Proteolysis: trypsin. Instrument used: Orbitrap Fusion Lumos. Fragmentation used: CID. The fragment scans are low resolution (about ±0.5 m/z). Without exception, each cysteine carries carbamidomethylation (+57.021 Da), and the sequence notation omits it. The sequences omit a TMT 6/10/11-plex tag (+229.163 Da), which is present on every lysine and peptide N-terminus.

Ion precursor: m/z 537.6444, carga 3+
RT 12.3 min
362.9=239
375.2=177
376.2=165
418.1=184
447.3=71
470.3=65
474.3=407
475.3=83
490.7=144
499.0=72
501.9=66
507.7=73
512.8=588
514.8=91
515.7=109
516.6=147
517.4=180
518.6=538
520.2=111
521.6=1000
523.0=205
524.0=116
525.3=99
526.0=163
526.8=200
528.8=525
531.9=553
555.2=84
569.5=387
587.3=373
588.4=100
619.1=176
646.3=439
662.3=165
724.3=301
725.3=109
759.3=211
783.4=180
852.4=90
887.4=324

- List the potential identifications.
  GSSAGGLQHLVSIR
Confidence: high

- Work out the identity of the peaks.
  362.9 (y6^2); 375.2 (y3); 474.3 (y4); 475.3 (y4+i); 512.8 (b9^2); 531.9 (precursor-H2O^3); 569.5 (b10^2); 587.3 (y5); 588.4 (y5+i); 619.1 (b11^2 or y12^2); 646.3 (b6); 662.3 (b12^2); 724.3 (y6); 725.3 (y6+i); 759.3 (b7); 852.4 (y7); 887.4 (b8)